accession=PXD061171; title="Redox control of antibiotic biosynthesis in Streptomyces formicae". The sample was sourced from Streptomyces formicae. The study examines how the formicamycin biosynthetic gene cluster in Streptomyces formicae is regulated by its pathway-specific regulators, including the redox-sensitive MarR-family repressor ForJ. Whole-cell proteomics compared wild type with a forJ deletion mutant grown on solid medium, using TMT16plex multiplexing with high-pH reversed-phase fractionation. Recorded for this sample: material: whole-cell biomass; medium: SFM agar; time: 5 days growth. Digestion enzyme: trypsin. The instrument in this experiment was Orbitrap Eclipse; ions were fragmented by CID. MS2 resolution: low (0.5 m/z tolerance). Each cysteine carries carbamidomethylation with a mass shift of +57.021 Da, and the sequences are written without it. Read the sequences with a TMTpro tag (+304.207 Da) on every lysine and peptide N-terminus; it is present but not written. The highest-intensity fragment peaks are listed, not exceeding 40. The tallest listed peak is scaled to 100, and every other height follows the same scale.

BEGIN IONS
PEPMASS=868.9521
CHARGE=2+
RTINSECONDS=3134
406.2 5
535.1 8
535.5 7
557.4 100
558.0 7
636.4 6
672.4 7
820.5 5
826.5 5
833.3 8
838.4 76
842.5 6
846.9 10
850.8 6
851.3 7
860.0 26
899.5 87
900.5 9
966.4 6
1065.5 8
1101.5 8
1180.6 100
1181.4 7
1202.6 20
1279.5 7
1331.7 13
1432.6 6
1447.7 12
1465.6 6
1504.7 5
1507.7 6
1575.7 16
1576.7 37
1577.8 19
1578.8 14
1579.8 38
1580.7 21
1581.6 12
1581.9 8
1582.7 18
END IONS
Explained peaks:
y5 557.4
y6 +D 672.4
y8 +AV 842.5
y9 +G 899.5
y11 +SD 1101.5
y12 +T 1202.6
y13 +E 1331.7
b1 +T 406.2
b2 +E 535.1
b3 +T 636.4
b5 +SD 838.4
b7 +GA 966.4
b8 +V 1065.5
b9 +D 1180.6
b10 +V 1279.5
b12 +SV 1465.6
b5-H2O 820.5
b12-H2O 1447.7
precursor-H2O++ 860.0
y9 isotope 900.5
b9 isotope 1181.4
Likeliest peptide: TETSDGAVDVSVPR - 99%
Modified residues: only the fixed ones
Formula: C66[13C]7H122N18[15N]2O28
Theoretical neutral mass: 1735.8913 Da
Intensity explained: 68%
Backbone bonds with an ion: 10 of 13
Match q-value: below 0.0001
Protein: Lipoprotein (KY5_2431, A0A291Q6W1)
Precursor neutral mass: 1735.890 Da